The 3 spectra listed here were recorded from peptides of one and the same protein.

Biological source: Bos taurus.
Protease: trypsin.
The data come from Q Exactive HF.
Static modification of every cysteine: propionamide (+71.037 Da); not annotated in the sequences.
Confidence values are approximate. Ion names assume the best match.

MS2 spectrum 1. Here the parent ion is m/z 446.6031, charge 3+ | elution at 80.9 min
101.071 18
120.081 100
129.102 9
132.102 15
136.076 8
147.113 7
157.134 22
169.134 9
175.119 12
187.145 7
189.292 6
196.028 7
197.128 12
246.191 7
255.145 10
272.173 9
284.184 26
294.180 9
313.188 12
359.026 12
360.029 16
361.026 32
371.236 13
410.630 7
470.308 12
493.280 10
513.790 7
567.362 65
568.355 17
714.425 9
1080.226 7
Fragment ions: {"immonium Q": 101.071, "immonium F": 120.081, "a2": 157.134, "int(PV-CO)": 169.134, "y1": 175.119, "int(PV)": 197.128, "y2-NH3": 255.145, "y2": 272.173, "y5(2+)": 284.184, "b3": 313.188, "y3": 371.236, "y4": 470.308, "b5-H2O": 493.280, "y5": 567.362, "y6": 714.425}
ID: ALQPTIFPVVPR
Probability: 0.99

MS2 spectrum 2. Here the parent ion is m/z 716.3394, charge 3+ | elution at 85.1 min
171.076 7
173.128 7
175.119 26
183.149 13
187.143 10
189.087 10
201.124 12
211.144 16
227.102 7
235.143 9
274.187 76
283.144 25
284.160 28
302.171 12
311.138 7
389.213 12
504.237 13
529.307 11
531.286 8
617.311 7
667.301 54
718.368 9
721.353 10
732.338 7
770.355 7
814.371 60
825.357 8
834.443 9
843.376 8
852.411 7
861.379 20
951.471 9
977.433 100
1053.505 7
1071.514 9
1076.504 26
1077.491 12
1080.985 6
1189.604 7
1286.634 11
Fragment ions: {"b2-H2O": 171.076, "y1": 175.119, "int(PL-CO)": 183.149, "b2": 189.087, "int(PL)": 211.144, "int(EP)": 227.102, "y2": 274.187, "int(YF-CO)": 283.144, "b3-H2O": 284.160, "b3": 302.171, "int(YF)": 311.138, "y3": 389.213, "y4": 504.237, "b6": 617.311, "y5": 667.301, "b7": 732.338, "y6": 814.371, "b8-H2O": 843.376, "b8": 861.379, "y7": 977.433, "b10-H2O": 1053.505, "b10": 1071.514, "y8": 1076.504, "y10": 1286.634}
ID: STLLDSDEPLVYFYDDVR
Probability: 0.90

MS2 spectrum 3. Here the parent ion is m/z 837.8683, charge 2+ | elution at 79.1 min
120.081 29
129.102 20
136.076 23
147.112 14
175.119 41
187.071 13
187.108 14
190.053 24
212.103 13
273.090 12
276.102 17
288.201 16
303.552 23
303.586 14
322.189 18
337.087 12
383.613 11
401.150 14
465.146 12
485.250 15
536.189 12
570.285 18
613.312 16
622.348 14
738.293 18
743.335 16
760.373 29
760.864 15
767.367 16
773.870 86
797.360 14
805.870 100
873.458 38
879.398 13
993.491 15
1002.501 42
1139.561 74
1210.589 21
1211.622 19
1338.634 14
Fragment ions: {"immonium F": 120.081, "immonium Y": 136.076, "y1": 175.119, "b1": 190.053, "b2-CH4SO": 273.090, "int(M[Oxidation]Q)": 276.102, "y2": 322.189, "b2": 337.087, "b3-CH4SO": 401.150, "b3": 465.146, "y3": 485.250, "b4": 536.189, "y8(2+)": 570.285, "y4": 613.312, "y5": 760.373, "p-CH4SO(2+)": 805.870, "y6": 873.458, "y7": 1002.501, "y8": 1139.561, "y9": 1210.589, "y10": 1338.634}
ID: [Acetyl]-M[Oxidation]M[Oxidation]QAHELFQYFR
Probability: 0.90

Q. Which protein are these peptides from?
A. Long-chain-fatty-acid--CoA ligase (ACSL1, A0AAA9TPD6).

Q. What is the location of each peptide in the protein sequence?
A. MMQAHELFQYFR (71-82), STLLDSDEPLVYFYDDVR (144-161), ALQPTIFPVVPR (428-439).

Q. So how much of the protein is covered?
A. 42/769 residues (5%).